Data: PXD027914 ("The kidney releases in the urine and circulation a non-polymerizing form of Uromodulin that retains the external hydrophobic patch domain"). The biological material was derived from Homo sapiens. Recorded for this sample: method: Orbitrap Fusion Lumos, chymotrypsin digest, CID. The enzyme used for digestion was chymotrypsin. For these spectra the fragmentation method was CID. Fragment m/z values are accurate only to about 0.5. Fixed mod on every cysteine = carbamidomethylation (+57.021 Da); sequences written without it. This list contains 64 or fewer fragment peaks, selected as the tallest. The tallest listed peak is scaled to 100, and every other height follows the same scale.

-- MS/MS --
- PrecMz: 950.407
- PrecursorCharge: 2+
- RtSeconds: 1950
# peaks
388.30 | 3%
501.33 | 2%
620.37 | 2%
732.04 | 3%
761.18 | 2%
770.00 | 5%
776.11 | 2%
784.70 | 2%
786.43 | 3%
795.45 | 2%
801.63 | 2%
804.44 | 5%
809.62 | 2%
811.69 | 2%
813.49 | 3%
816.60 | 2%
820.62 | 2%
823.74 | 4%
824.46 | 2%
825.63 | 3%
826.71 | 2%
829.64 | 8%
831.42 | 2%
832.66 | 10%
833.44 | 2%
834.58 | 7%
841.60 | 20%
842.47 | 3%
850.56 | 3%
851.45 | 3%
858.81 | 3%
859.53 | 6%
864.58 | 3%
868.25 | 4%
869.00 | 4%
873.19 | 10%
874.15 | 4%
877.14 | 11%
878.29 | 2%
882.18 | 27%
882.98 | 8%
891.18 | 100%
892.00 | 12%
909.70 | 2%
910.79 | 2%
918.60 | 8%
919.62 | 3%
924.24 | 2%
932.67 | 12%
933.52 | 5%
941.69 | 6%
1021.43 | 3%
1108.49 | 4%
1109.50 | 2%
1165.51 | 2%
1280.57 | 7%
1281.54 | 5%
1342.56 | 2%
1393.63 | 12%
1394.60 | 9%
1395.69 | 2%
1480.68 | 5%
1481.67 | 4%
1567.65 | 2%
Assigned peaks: [(620.37, "y_6"), (829.64, "y_15 2+"), (841.60, "b_15 2+"), (891.18, "b_16 2+"), (941.69, "precursor-H2O 2+"), (1021.43, "b_8"), (1108.49, "b_9"), (1109.50, "b_9 13C"), (1280.57, "b_11"), (1281.54, "b_11 13C"), (1393.63, "b_12"), (1394.60, "b_12 13C"), (1480.68, "b_13"), (1481.67, "b_13 13C"), (1567.65, "b_14")]
Putative peptide: LEGEECRM[Oxidation]SGDLSSNVT (confidence 99%)
Modified residues: oxidation on M8 | Molecular formula: C73H122N22O33S2 | Calculated mass: 1898.7986 Da | Explained intensity: 46% | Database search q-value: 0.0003 | Protein: Keratin, type II cytoskeletal 2 epidermal (KRT2, P35908) | Organism: Homo sapiens | Neutral mass: 1898.799 Da | Order not shown by the fragments: L1-E2, G3-M8, G10-D11